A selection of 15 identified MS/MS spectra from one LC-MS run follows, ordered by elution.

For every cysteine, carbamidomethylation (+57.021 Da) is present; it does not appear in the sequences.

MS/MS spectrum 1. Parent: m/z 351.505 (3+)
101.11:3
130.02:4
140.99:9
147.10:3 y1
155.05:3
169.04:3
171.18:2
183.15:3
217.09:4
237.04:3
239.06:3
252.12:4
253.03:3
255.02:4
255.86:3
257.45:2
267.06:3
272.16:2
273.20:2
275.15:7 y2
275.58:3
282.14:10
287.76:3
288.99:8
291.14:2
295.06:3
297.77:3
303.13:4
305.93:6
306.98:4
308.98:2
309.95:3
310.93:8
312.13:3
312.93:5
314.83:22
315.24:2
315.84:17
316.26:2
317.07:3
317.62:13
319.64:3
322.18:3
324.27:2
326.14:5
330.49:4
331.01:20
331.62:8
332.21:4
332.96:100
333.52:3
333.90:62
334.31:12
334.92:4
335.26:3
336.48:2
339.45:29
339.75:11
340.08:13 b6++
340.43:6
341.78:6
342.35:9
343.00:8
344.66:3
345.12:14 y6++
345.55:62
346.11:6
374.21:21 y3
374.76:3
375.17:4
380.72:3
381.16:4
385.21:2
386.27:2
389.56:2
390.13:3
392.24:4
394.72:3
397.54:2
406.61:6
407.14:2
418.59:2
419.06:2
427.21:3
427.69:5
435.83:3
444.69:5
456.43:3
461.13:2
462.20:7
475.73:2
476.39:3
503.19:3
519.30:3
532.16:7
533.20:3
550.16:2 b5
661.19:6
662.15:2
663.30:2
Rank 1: EHPDAEVQK [secure, 99%]
Order not shown by the fragments: E1-P3, D4-A5

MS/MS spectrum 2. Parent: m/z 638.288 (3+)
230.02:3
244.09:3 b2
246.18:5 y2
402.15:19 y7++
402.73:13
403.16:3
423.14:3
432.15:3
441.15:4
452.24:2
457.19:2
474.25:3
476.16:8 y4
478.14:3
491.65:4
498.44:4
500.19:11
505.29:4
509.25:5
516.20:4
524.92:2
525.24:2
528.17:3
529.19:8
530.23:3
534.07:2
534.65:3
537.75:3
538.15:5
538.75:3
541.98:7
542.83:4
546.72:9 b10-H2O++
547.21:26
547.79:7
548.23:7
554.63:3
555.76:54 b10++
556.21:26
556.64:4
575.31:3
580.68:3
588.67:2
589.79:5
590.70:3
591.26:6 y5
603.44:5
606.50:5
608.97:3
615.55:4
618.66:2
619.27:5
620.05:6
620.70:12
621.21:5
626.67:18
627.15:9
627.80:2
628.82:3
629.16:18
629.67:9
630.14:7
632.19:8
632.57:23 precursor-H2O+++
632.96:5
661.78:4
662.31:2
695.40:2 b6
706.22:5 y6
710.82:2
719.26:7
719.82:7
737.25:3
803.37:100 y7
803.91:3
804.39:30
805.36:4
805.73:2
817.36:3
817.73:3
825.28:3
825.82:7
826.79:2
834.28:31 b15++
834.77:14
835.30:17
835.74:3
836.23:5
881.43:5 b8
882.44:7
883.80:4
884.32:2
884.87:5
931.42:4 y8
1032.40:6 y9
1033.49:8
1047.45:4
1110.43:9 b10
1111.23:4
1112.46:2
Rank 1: DKHEGQGETQPDDTEVK [secure, 99%]
Order not shown by the fragments: D1-K2, H3-Q6, G7-E8, T14-E15, V16-K17

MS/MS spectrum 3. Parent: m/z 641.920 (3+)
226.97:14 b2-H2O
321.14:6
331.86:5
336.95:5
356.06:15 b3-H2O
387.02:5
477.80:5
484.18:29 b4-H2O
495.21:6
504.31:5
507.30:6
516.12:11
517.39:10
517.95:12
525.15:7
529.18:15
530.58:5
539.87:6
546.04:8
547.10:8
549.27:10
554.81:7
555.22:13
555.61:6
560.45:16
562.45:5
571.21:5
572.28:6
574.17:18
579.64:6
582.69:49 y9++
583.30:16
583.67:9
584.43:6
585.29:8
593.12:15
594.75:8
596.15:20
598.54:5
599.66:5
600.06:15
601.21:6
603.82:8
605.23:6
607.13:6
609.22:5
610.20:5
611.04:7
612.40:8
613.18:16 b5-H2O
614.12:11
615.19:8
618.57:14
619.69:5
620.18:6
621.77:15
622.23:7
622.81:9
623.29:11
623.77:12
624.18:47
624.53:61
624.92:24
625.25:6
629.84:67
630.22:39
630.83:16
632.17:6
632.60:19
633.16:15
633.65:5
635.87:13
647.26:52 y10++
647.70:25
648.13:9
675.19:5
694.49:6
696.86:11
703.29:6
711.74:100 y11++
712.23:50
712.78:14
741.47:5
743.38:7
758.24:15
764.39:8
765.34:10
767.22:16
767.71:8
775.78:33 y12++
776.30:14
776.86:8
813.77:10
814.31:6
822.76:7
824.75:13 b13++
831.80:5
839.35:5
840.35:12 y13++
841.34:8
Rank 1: EDEQEEDEEEKEEEK [secure, 99%]
Order not shown by the fragments: E1-D2, D7-E13, E14-K15

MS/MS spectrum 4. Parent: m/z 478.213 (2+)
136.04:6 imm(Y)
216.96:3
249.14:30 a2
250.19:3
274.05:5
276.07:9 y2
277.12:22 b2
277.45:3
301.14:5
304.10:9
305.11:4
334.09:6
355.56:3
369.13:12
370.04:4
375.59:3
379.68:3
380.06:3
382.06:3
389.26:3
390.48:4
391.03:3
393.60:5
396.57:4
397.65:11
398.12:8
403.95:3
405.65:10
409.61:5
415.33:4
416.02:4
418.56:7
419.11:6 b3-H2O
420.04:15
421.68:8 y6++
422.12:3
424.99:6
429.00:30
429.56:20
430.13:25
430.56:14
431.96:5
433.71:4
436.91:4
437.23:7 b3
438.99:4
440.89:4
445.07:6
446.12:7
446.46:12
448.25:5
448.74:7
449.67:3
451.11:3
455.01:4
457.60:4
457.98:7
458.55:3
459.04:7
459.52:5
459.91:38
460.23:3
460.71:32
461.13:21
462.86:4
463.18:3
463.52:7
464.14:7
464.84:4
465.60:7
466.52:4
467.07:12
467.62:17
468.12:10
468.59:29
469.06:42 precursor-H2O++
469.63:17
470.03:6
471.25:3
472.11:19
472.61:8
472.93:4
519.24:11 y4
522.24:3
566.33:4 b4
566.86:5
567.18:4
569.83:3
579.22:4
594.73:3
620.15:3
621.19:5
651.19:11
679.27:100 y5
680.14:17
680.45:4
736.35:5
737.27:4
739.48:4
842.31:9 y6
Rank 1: LYCENEK [probable, 95%]
Order not shown by the fragments: E6-K7

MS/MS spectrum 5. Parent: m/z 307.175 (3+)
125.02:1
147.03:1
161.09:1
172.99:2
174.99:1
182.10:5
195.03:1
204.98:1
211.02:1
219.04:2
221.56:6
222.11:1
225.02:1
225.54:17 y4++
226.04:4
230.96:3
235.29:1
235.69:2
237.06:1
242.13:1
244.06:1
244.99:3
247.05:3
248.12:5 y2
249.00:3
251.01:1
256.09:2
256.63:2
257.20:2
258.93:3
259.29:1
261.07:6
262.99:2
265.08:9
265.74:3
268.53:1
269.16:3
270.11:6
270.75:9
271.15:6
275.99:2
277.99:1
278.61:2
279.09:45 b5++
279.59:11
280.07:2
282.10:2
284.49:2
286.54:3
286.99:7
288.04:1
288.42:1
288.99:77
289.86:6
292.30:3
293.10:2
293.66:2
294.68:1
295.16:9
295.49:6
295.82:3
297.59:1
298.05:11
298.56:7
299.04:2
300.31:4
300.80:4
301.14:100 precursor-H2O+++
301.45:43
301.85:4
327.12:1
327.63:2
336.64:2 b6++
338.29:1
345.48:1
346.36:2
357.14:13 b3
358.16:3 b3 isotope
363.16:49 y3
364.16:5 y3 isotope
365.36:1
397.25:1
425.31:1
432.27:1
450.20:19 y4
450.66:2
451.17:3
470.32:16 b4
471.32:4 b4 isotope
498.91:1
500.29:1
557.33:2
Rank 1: KLDLSDTK [secure, 98%]
Order not shown by the fragments: K1-D3, T7-K8

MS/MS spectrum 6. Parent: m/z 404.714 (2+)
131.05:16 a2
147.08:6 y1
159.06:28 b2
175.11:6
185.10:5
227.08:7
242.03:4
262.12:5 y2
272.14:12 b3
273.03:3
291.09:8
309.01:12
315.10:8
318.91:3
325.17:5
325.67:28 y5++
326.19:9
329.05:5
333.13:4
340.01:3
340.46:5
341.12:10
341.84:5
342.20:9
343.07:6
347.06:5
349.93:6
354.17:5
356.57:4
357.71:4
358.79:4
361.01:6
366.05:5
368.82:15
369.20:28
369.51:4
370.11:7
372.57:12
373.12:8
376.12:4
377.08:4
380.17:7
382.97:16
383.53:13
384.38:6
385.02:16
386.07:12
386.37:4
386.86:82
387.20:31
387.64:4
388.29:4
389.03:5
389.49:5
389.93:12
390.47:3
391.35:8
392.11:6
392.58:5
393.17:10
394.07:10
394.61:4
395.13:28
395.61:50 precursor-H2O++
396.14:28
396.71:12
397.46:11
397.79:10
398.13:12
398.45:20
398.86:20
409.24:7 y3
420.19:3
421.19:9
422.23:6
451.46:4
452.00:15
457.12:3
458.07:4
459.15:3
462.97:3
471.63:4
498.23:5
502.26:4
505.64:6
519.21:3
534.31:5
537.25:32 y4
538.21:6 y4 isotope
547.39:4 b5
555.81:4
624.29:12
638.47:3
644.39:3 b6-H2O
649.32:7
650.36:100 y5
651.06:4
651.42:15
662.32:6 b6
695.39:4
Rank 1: SALQFDK [secure, 98%]
Order not shown by the fragments: S1-A2

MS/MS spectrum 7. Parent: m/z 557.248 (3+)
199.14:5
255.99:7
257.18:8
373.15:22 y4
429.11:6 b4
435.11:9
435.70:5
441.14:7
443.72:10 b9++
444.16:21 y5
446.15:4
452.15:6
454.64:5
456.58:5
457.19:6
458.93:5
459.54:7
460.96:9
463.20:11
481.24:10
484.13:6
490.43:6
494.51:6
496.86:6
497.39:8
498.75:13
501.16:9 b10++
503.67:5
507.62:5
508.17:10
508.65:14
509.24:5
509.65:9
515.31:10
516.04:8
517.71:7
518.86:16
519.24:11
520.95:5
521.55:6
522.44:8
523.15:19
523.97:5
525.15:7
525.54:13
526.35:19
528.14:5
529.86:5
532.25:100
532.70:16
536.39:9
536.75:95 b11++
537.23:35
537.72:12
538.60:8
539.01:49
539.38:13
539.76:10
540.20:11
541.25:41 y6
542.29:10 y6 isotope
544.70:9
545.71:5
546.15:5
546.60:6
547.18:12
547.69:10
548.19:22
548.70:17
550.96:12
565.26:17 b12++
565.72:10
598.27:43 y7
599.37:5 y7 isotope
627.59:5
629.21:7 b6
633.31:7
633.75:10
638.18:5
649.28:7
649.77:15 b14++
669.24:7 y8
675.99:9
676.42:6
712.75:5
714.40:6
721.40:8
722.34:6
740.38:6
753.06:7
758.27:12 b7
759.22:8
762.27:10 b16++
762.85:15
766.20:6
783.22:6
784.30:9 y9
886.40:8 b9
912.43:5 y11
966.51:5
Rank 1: SNQVEAEGADAGPAPEAG [probable, 90%]
Order not shown by the fragments: S1-V4, E5-A6, G8-A9, P15-E16, A17-G18

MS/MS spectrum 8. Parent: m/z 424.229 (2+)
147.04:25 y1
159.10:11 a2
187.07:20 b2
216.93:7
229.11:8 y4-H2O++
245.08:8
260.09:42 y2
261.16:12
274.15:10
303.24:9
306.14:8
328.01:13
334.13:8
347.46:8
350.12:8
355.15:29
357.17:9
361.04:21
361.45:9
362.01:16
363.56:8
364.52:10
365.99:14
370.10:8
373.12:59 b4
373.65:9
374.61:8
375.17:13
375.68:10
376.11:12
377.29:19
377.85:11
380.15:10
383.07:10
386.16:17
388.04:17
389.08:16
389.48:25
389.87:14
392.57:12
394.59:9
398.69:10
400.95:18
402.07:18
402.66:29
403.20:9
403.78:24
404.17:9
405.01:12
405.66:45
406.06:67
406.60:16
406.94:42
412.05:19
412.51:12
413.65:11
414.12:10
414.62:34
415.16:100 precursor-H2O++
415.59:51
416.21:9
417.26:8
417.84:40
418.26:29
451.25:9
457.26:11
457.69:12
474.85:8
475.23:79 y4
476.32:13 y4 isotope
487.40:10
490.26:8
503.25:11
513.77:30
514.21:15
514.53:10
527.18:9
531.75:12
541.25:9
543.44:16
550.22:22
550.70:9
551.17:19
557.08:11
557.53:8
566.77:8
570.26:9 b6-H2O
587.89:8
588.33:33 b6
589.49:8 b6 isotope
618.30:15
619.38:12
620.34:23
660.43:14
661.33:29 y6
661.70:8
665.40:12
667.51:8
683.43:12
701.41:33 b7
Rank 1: EGGESKLK [probable, 90%]
Order not shown by the fragments: E1-G2, G3-E4, S5-K6

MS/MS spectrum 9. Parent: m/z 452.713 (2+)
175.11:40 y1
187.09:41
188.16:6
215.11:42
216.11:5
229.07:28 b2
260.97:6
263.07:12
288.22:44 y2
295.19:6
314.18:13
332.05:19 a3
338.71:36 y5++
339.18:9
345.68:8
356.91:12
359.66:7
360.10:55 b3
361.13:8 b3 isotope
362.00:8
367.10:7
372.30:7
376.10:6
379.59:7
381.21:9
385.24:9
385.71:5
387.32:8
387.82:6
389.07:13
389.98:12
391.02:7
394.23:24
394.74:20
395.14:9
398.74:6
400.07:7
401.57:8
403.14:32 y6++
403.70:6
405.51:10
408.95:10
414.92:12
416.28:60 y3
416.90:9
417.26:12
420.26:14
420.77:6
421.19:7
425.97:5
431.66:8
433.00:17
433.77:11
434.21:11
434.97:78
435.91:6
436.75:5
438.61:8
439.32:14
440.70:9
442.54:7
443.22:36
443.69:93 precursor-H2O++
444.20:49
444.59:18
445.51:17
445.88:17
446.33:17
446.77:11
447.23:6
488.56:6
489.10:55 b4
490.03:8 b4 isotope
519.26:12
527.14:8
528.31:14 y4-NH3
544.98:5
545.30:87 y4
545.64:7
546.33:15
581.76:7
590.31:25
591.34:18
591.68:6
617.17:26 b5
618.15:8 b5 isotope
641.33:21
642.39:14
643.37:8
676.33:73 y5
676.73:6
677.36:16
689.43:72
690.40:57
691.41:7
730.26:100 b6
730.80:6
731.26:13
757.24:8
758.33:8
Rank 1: (ac)-GEMEQLR [secure, 99%]
Order not shown by the fragments: none

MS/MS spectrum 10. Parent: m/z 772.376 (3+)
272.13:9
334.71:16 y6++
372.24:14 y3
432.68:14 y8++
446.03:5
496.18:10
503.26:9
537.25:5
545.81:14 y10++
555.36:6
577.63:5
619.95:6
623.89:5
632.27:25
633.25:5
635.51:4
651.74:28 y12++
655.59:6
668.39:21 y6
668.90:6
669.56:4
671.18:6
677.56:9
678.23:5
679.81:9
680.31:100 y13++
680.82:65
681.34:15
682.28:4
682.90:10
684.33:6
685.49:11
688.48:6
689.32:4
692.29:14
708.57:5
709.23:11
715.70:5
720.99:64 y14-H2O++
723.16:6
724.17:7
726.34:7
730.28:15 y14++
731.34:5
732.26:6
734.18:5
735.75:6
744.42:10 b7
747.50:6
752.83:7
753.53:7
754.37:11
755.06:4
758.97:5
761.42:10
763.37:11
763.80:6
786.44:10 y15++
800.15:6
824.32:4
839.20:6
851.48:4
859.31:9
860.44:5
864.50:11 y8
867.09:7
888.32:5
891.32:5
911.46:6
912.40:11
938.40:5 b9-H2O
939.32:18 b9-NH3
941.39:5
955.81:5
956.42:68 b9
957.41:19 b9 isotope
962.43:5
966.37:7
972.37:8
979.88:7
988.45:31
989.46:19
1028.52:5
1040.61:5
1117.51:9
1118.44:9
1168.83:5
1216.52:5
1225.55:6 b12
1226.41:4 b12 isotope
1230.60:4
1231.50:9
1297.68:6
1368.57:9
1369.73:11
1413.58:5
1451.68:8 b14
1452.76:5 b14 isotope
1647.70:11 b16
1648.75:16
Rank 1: EQGGNEELVGPDPEPVPAQPQK [probable, 90%]
Order not shown by the fragments: E1-E7, P11-D12, P13-E14, P15-V16, P17-Q19, P20-K22

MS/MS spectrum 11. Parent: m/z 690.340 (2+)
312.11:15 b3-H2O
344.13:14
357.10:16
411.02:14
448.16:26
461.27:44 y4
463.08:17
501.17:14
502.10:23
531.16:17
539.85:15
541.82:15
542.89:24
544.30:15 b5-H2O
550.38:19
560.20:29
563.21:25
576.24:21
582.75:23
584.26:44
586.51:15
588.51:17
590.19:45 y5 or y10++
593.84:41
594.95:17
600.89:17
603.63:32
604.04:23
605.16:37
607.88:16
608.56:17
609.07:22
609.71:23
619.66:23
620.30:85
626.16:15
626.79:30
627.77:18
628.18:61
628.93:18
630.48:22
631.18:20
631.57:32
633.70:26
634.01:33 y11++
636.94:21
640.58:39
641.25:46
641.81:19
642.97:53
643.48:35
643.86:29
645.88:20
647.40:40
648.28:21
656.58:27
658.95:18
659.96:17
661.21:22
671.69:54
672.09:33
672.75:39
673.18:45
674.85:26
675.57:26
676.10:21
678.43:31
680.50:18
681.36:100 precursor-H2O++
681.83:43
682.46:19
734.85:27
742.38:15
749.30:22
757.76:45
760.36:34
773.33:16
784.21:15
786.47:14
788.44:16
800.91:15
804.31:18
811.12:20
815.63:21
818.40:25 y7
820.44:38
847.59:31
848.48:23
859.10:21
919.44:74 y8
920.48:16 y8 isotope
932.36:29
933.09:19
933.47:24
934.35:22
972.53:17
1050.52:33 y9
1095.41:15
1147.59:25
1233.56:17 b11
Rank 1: LSEMTDLENISK [probable, 90%]
Order not shown by the fragments: S2-E3, D6-E8, N9-S11

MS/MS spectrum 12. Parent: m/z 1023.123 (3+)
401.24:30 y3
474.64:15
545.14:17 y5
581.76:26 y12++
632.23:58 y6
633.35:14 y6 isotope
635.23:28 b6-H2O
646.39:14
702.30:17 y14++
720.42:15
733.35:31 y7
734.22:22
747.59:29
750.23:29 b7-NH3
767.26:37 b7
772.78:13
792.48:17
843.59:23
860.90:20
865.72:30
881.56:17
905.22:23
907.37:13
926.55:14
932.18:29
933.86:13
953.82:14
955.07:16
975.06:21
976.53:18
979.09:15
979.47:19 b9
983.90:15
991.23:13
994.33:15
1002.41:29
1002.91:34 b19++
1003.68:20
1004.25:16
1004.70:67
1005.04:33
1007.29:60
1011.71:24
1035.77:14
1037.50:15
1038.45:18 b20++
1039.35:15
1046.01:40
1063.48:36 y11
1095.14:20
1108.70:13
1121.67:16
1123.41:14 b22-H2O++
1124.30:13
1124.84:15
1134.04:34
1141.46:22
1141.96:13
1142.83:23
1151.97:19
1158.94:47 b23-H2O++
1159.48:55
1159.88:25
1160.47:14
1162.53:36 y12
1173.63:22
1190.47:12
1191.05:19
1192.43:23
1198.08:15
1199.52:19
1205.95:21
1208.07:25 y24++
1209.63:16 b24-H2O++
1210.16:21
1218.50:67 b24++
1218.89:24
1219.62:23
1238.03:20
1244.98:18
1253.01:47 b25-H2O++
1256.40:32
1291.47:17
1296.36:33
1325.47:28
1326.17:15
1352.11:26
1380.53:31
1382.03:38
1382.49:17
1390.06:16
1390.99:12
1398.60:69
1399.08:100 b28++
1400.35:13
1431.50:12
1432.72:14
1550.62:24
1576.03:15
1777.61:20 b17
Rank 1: TFSDMANPDPDGSQNSLQVASTATSSGEPR [probable, 90%]
Order not shown by the fragments: T1-A6, P8-D9, P10-S16, S21-A23, S26-G27, P29-R30

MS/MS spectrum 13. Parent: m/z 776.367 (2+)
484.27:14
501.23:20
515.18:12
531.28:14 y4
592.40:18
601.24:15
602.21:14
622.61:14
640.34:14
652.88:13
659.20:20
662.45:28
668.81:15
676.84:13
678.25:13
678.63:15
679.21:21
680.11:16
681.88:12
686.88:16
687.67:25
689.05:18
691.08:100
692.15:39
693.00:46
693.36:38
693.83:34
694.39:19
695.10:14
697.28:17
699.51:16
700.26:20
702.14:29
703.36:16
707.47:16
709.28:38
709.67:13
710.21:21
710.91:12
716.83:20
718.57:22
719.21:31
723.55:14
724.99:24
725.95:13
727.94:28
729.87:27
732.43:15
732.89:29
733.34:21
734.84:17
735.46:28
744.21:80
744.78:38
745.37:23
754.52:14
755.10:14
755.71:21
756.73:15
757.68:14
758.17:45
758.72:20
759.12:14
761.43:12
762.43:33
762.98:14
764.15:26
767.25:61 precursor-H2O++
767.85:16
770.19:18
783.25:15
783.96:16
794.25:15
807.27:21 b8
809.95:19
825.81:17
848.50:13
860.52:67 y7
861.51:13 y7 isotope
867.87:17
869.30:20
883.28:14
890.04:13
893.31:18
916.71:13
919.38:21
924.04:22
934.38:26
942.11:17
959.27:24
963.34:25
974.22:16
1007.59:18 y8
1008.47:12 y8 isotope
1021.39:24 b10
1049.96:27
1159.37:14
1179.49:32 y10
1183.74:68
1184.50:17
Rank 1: GIDSGDFDTLENLR [probable, 90%]
Order not shown by the fragments: G1-S4, G5-D6, T9-L10, E11-R14

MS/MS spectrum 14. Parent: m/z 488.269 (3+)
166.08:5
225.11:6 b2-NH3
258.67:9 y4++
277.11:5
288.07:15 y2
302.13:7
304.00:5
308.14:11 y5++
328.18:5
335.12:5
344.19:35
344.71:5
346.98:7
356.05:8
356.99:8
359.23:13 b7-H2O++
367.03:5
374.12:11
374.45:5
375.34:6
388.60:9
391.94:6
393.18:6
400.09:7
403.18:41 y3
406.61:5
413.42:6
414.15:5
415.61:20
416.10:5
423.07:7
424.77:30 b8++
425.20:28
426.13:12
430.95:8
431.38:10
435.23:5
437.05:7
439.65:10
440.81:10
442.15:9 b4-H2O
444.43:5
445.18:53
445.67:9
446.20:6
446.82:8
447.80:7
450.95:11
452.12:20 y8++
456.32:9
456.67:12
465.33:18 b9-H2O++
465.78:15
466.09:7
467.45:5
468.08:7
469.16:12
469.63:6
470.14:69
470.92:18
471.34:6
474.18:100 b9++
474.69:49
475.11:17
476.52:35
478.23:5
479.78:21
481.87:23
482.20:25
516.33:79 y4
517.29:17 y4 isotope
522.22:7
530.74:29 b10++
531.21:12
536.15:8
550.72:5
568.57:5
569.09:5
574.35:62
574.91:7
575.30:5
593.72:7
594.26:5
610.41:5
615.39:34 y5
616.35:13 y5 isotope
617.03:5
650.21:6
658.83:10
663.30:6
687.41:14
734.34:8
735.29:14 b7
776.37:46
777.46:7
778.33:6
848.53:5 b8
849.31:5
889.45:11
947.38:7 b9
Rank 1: QLMSTSSLVLDLR [secure, 99%]
Order not shown by the fragments: Q1-T5, L12-R13

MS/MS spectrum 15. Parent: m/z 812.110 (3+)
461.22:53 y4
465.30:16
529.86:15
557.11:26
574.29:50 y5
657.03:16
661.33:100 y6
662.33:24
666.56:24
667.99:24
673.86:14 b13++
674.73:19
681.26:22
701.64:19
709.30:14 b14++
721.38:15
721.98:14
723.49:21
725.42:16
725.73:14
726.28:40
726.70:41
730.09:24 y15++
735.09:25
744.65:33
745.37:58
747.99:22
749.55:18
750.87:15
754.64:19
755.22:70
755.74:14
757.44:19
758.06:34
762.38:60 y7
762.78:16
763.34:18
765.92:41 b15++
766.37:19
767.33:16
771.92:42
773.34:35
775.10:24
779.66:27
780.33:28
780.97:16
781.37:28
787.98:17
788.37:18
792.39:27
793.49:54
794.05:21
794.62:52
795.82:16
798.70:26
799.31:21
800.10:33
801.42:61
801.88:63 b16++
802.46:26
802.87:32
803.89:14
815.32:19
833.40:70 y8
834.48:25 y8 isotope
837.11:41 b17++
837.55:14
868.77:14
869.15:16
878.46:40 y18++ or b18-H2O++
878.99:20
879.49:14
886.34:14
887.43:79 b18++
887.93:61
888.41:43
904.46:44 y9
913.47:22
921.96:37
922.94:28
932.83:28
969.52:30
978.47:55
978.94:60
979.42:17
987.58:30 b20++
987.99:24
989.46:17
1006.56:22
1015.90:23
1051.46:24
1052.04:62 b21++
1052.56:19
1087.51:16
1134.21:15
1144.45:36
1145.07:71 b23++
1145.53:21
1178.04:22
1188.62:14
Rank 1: MQLHGIAQPVTAVALAATSLQADK [secure, 99%]
Order not shown by the fragments: M1-P9, V10-V13, A22-D23

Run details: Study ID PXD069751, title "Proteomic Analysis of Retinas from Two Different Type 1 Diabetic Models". Source organism: Mus musculus. The sample: material: retina. The protein sample was treated with trypsin for digestion. Fragment spectra were generated by CID and measured on Orbitrap Eclipse. Fragment m/z values are accurate only to about 0.5.